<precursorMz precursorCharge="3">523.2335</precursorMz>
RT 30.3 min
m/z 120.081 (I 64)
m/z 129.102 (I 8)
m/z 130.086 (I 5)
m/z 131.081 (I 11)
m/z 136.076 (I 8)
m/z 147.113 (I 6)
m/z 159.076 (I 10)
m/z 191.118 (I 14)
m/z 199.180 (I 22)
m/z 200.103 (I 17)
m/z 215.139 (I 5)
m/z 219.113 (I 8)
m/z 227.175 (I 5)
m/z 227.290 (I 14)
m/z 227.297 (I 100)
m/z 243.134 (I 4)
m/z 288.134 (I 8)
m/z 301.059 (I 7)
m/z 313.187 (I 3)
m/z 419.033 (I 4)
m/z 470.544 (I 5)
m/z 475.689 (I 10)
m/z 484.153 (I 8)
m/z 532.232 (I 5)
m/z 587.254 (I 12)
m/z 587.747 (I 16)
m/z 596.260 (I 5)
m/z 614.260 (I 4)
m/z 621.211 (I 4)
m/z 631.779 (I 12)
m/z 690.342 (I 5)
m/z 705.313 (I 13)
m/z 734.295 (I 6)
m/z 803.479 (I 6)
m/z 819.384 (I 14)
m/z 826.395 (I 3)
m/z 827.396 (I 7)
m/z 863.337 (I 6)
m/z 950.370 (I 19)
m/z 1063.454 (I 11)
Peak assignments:
147.113 y1
484.153 y3
621.211 y4
734.295 y5
863.337 y6
950.370 y7
475.689 y7^2+
1063.454 y8
532.232 y8^2+
596.260 y9^2+
631.779 y10^2+
705.313 y11^2+
470.544 y11^3+
159.076 b2
129.102 y1-18
130.086 y1-17
587.254 y9-18^2+
587.747 y9-17^2+
288.134 b3-18
131.081 a2
191.118 int FA-28
200.103 int AQ
215.139 int EL-28
219.113 int FA
243.134 int EL
313.187 int AQL
120.081 Imm-F
Shortlist:
1. GTFAQLSELHC(+119.00)DK [probable]
Modifications: cysteinylation on C11; Molecular formula: C65H102N18O23S2; Share of listed intensity explained: 59%; Order taken from the database: G1-T2, C11-D12

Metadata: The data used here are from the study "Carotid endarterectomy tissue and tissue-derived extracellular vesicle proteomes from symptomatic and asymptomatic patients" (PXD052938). The sample was taken from Homo sapiens. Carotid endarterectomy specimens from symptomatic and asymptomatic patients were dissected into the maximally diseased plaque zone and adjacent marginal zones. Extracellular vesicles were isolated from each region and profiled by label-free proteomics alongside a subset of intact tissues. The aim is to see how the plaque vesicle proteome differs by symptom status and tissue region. Cleavage enzyme: trypsin. Instrument and fragmentation method: Orbitrap Exploris 480, HCD.